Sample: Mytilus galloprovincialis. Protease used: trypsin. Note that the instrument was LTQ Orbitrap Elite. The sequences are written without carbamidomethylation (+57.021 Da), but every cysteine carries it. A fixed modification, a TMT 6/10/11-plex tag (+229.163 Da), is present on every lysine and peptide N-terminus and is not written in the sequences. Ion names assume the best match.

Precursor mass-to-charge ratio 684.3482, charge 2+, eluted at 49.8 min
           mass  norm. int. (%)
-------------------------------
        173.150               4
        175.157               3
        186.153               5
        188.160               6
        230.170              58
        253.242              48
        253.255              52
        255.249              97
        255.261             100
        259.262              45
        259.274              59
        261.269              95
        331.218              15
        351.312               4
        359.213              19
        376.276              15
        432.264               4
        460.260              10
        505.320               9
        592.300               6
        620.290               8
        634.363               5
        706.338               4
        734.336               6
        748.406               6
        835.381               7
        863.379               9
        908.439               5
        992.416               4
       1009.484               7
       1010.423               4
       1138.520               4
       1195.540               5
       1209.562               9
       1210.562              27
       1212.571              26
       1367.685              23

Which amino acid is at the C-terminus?
It is lysine (K).

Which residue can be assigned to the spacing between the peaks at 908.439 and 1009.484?
The step is 101.045; threonine (T) has residue mass 101.048 and matches it.

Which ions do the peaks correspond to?
230.170 (tag ion); 331.218 (a1); 359.213 (b1); 376.276 (y1); 432.264 (a2); 460.260 (b2); 505.320 (y2); 592.300 (a3); 620.290 (b3); 634.363 (y3); 706.338 (a4); 734.336 (b4); 748.406 (y4); 835.381 (a5); 863.379 (b5); 908.439 (y5); 992.416 (b6); 1009.484 (y6); 1367.685 (parent)

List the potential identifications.
- ETCNEEK, probability 0.99

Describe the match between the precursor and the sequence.
The deviation from the calculated m/z of 684.3475 is +1.0 ppm.

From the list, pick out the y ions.
y1, y2, y3, y4, y5 and y6.

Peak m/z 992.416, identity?
The ion b6 accounts for m/z 992.416: the first 6 residues (ETCNEE), charge 1+.